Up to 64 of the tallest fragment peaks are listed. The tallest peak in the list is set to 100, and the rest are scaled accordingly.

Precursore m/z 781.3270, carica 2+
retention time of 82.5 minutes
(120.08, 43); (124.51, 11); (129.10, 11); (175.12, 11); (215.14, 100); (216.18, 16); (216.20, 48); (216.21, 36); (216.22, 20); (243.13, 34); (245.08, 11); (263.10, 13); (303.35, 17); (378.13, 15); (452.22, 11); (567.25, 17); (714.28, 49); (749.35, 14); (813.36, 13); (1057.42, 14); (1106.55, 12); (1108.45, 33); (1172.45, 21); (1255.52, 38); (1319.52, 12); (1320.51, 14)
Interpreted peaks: y1 = 175.12 | y3 = 452.22 | y4 = 567.25 | y5 = 714.28 | y6 = 813.36 | y8 = 1057.42 | y9 = 1172.45 | y10 = 1319.52 | b2 = 243.13 | y6-CH4SO = 749.35 | y9-CH4SO = 1108.45 | y10-CH4SO = 1255.52 | a2 = 215.14 | int. DE = 245.08 | int. FD = 263.10 | int. FDD = 378.13 | immonium F = 120.08 | y10 isotope = 1320.51
Sequences that fit:
1. EIFDDEVM(ox)DNYR - secure, 99%
Modifications: oxidation on M8 | Elemental formula: C66H96N16O26S | Theoretical neutral mass: 1560.6402 Da | Precursor error: -0.5 ppm | Observed mass: 1560.639 Da | Order not fixed by the main ion series: E1-I2, D5-E6, N10-Y11

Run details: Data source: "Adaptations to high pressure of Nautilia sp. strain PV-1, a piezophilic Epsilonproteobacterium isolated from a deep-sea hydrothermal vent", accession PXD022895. The sample analysed here came from Nautilia sp. PV-1. Sample conditions: strain: PV-1; material: cells; genome: NZ_CP026530. The protease here was trypsin. Spectrometer: Q Exactive HF.